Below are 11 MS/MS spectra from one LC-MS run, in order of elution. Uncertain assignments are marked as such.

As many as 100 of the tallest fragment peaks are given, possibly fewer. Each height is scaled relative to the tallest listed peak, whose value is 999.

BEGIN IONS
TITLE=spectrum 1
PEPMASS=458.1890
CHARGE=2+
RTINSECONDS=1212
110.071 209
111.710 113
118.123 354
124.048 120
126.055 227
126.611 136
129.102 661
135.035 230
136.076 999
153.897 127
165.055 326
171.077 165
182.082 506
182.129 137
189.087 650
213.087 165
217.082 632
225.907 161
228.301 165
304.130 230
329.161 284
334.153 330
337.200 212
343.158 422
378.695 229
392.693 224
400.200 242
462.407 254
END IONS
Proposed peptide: not identified
Observed mass: 914.363 Da

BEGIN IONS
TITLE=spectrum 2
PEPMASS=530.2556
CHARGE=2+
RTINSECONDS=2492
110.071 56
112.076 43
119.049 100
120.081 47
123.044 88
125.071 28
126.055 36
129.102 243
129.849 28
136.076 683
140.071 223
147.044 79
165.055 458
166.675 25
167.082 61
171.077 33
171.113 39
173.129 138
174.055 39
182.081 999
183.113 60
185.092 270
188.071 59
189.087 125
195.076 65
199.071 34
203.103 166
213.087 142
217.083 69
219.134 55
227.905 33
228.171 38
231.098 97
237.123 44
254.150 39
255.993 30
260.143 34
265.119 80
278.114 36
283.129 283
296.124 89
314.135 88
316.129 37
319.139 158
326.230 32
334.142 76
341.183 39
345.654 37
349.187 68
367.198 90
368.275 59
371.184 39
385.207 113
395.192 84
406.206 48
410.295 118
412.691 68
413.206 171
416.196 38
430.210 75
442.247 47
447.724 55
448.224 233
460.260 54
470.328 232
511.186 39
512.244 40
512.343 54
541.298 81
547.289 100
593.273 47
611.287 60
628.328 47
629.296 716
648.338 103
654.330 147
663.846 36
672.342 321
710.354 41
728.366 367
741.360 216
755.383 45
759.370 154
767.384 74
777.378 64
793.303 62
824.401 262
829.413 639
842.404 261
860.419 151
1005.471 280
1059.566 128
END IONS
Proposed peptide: ETTVKMSTY (95%)
Share of listed intensity explained: 49%
Observed mass: 1058.497 Da
Fragment annotation: 182.081 y1+, 629.296 y5+, 136.076 Imm-Y, 829.413 y7+, 728.366 y6+, 672.342 b6-H2O+, 283.129 y2+, 448.224 internal KMST, 413.206 b4-H2O+, 203.103 a2+, 759.370 b7-H2O+, 860.419 b8-H2O+, 213.087 b2-H2O+, 189.087 internal ST, 231.098 b2+, 314.135 b3-H2O+, 541.298 b5-H2O+, 265.119 y2-H2O+, 777.378 b7+, 611.287 y5-H2O+, 460.260 internal TVKM, 406.206 y7-H2O++, 710.354 y6-H2O+, 228.171 internal VK, 260.143 internal KM, 171.077 internal ST-H2O

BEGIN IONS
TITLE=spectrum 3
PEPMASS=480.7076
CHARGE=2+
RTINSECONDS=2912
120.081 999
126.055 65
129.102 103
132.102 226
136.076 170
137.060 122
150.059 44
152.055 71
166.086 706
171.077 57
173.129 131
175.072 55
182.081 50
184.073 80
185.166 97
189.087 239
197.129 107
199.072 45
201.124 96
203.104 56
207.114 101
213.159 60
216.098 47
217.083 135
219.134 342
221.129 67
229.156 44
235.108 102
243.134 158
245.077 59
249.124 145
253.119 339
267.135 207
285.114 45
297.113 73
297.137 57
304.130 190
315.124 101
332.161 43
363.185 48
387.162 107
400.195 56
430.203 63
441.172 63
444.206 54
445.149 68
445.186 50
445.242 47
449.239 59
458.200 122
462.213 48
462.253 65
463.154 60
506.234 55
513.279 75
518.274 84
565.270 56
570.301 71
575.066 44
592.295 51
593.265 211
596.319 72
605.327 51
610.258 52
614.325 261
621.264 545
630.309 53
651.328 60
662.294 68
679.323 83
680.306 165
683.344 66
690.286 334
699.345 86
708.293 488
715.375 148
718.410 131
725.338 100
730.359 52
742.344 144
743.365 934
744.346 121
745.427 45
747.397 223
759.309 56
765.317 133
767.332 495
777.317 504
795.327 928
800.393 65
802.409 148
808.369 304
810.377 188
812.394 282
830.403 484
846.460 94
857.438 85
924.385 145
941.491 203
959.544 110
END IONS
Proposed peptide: DDRAYSSF (95%)
Share of listed intensity explained: 40%
Observed mass: 959.401 Da
Fragment annotation: 120.081 Imm-F, 795.327 b7+, 166.086 y1+, 621.264 b5+, 777.317 b7-H2O+, 767.332 a7+, 708.293 b6+, 253.119 y2+, 690.286 b6-H2O+, 593.265 a5+, 136.076 Imm-Y, 458.200 b4+, 387.162 b3+, 235.108 y2-H2O+, 441.172 b4-NH3+, 430.203 a4+, 506.234 internal DRAY, 730.359 y6+
Probably co-isolated: NERLTESL (2+, m/z 481.25): 132.102 y1+, 219.134 y2+, 400.195 b3+, 513.279 b4+, 614.325 b5+, 718.410 y6+, 743.365 b6+, 830.403 b7+

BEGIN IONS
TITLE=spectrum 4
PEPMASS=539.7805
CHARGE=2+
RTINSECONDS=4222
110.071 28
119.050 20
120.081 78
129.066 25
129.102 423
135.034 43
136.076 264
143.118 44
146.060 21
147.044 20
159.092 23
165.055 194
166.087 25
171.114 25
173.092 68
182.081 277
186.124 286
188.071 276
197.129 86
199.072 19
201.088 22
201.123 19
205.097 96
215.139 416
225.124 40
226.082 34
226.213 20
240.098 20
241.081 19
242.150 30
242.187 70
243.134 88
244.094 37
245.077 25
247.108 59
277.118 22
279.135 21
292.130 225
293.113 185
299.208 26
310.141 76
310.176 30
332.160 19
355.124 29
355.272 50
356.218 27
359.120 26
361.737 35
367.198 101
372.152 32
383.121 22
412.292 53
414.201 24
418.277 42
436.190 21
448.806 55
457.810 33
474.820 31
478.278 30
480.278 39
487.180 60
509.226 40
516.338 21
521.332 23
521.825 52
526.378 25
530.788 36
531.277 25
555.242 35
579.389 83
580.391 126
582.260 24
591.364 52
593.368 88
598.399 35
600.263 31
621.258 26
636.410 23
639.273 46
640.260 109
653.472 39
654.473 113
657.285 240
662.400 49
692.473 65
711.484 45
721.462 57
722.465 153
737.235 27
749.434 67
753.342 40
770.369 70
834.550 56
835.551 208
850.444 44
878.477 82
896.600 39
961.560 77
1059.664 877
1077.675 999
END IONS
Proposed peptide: AEESAIRVGF (80%) / something else (20%)
Observed mass: 1077.546 Da
Fragment annotation: 205.097 y2-H2O+, 878.477 y8+, 120.081 Imm-F, 173.092 a2+, 749.434 y7+, 591.364 y5+, 662.400 y6+, 478.278 y4+, 166.087 y1+, 201.088 b2+
Probably co-isolated: EIIKIIGKY (2+, m/z 538.84): 182.081 y1+, 243.134 b2+, 310.176 y2+, 356.218 b3+, 367.198 y3+, 593.368 y5+, 721.462 y6+, 834.550 y7+

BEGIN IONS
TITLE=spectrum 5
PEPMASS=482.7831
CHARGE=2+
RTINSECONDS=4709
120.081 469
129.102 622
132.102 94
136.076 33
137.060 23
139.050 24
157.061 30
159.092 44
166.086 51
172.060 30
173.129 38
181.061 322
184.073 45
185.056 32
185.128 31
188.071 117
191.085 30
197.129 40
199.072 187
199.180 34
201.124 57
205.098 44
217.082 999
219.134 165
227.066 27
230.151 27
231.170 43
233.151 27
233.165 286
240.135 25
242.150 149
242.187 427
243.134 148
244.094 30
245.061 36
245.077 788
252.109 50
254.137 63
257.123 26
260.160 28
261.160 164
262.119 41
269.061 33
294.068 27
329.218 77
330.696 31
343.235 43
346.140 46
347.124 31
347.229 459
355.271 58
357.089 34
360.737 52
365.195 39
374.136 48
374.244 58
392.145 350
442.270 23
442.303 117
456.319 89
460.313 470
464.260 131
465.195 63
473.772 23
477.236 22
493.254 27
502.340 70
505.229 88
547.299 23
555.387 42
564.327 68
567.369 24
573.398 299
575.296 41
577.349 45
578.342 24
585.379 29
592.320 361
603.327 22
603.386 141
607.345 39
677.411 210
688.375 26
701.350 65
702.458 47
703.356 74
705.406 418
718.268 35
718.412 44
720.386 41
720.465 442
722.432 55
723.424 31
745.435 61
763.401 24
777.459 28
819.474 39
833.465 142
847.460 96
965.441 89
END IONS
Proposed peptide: GAINHVLQL (70%) / something else (30%)
Observed mass: 963.552 Da
Fragment annotation: 705.406 b7+, 592.320 b6+, 677.411 a7+, 242.150 b3+, 243.134 y2-NH3+, 833.465 b8+, 132.102 y1+, 564.327 a6+, 575.296 b6-NH3+, 819.474 y7-NH3+, 723.424 y6+, 260.160 y2+, 493.254 b5+, 688.375 b7-NH3+
Probably co-isolated: DEFIIKTV (2+, m/z 482.77): 219.134 y2+, 245.077 b2+, 347.229 y3+, 392.145 b3+, 460.313 y4+, 505.229 b4+, 573.398 y5+, 720.465 y6+, 847.460 b7+

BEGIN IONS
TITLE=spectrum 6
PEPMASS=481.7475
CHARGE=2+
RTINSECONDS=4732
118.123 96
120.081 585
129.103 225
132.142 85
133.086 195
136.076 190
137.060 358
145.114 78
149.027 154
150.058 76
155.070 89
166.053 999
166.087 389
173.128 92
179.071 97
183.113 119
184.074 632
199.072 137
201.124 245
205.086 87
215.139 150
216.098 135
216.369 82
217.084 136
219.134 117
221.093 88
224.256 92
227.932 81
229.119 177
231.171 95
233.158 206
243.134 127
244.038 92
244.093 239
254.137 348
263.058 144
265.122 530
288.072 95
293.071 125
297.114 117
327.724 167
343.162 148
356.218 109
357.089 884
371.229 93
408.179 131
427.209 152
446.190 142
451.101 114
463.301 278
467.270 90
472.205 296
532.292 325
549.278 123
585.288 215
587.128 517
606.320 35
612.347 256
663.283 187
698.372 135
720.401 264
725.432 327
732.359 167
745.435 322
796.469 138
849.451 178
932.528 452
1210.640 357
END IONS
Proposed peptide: NEVELLVM[Oxidation] (95%)
Share of listed intensity explained: 20%
Observed mass: 961.480 Da
Fragment annotation: 166.053 y1+, 265.122 y2+, 472.205 b4+, 201.124 y2-CH4SO+, 244.093 b2+, 585.288 b5+, 343.162 b3+, 216.098 a2+, 698.372 b6+

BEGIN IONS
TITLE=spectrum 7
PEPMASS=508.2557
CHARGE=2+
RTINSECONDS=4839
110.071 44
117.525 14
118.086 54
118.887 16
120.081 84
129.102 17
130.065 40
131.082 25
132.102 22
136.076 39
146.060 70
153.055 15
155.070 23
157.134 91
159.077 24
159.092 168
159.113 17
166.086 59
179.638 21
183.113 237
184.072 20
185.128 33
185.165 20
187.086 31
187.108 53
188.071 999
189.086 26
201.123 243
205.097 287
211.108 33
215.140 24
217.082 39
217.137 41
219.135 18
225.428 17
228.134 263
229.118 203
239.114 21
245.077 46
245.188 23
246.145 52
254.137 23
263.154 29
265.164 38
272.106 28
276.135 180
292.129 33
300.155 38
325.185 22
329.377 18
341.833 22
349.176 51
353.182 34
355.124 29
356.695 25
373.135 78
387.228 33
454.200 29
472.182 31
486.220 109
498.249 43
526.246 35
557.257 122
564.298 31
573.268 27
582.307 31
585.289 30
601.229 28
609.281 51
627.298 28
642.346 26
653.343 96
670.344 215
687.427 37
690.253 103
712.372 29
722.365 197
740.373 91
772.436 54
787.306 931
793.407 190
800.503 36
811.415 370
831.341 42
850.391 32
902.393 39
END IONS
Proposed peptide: GTMVHTLAW (90%)
Share of listed intensity explained: 24%
Observed mass: 1014.497 Da
Fragment annotation: 811.415 b8+, 205.097 y1+, 722.365 b7-H2O+, 793.407 b8-H2O+, 276.135 y2+, 159.092 Imm-W, 740.373 b7+, 609.281 b6-H2O+, 110.071 Imm-H, 498.249 a5+, 526.246 b5+, 187.086 y1-H2O+, 272.106 b3-H2O+, 627.298 b6+, 131.082 a2+, 159.077 b2+

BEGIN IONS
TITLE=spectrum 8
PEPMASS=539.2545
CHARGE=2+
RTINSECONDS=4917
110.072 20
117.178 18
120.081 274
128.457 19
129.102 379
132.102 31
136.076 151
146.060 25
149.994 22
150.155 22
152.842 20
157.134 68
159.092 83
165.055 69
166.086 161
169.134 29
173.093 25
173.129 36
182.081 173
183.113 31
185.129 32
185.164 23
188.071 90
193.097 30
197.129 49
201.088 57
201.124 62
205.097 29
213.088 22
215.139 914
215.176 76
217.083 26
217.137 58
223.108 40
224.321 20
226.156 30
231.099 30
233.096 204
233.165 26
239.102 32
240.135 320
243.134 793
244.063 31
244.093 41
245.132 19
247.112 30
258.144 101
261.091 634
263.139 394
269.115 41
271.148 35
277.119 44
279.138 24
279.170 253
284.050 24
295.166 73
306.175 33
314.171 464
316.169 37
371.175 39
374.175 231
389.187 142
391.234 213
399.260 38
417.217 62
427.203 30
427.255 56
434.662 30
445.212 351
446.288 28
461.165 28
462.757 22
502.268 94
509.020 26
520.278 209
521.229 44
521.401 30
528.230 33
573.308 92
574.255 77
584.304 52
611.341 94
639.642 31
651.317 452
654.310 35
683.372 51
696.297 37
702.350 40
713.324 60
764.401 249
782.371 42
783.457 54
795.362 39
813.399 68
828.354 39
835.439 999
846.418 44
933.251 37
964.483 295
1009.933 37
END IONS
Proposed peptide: no peptide assigned
Observed mass: 1076.494 Da
Several fragments fit a peptide of similar m/z: IEALMEKPF (2+, m/z 539.29): 166.086 y1+, 243.134 b2+, 263.139 y2+, 314.171 b3+, 391.234 y3+, 427.255 b4+, 520.278 y4+, 651.317 y5+, 764.401 y6+, 835.439 y7+, 964.483 y8+

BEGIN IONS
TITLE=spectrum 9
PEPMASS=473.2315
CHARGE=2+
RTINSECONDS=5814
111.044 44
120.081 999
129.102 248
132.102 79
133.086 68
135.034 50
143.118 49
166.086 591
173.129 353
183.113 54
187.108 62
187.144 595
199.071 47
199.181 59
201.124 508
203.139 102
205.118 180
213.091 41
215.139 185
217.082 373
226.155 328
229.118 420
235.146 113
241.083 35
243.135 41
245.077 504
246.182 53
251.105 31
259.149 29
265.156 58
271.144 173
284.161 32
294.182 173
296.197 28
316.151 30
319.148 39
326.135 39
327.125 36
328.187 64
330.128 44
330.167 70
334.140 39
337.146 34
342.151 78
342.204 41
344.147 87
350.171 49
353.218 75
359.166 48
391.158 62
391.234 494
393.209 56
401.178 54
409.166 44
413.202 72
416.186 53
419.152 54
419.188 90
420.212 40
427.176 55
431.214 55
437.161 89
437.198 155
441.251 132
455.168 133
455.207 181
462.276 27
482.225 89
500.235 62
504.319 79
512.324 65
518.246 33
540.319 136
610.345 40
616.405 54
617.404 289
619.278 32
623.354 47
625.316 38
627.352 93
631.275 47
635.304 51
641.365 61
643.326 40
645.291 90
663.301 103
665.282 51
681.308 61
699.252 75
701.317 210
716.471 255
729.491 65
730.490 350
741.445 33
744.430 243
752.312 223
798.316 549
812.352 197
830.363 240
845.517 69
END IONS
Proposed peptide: SELTSYVF (95%)
Share of listed intensity explained: 19%
Observed mass: 944.448 Da
Fragment annotation: 120.081 Imm-F, 166.086 y1+, 217.082 b2+, 663.301 b6-H2O+, 413.202 b4-H2O+, 330.167 b3+, 500.235 b5-H2O+, 681.308 b6+, 265.156 y2+, 431.214 b4+, 199.071 b2-H2O+, 518.246 b5+
Probably co-isolated: VEVLLPKF (2+, m/z 472.80): 229.118 b2+, 294.182 y2+, 328.187 b3+, 391.234 y3+, 504.319 y4+, 617.404 y5+, 716.471 y6+, 845.517 y7+

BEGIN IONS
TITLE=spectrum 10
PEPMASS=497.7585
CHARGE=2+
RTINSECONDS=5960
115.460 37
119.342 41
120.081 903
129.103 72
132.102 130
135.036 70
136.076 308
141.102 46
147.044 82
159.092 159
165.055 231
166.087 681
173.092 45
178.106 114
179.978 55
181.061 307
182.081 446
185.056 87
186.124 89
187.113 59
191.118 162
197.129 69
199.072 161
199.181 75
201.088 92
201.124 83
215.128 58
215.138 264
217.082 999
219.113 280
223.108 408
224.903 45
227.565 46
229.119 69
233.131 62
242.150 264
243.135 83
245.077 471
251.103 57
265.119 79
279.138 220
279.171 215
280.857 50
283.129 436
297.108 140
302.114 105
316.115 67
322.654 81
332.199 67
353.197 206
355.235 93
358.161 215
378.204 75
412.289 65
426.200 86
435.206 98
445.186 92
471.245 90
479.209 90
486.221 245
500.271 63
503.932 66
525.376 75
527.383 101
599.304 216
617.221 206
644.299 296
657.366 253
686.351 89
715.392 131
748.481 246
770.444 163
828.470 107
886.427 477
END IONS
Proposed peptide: DELQLLTY (60%) / DELQILTY (35%)
Mass alone cannot separate the I and L versions.
Observed mass: 993.502 Da
Fragment annotation, taking the likeliest candidate: 217.082 a2+, 245.077 b2+, 182.081 y1+, 283.129 y2+, 136.076 Imm-Y, 486.221 b4+, 599.304 b5+, 358.161 b3+, 355.235 internal LQL, 265.119 y2-H2O+, 378.204 y3-H2O+

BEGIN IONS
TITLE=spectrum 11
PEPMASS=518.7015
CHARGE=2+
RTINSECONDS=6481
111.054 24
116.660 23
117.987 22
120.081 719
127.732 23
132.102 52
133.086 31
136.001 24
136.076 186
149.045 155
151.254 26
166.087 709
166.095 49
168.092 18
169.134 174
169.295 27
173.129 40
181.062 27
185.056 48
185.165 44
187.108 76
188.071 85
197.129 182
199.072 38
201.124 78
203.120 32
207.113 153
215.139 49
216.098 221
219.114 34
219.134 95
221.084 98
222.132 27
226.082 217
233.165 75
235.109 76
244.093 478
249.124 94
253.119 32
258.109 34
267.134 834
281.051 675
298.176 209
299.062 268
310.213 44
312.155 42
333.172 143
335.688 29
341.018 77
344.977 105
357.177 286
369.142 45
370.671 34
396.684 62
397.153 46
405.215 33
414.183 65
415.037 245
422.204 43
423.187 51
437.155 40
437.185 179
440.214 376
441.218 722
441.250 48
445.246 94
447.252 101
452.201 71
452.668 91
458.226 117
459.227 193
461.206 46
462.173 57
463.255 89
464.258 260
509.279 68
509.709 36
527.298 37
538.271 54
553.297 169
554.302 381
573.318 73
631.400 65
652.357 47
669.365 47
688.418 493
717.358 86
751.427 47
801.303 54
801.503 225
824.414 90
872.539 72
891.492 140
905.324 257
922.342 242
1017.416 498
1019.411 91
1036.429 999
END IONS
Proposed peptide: unknown
Observed mass: 1035.388 Da

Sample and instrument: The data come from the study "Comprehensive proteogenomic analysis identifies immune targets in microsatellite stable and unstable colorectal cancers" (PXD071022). Species: Homo sapiens. The sample: material: primary tumor tissue (large intestine); clinical group: colorectal adenocarcinoma; extract: HLA class I peptides (W6/32 immunoprecipitation). Enzyme: none (no digestion step). Run on Orbitrap Ascend.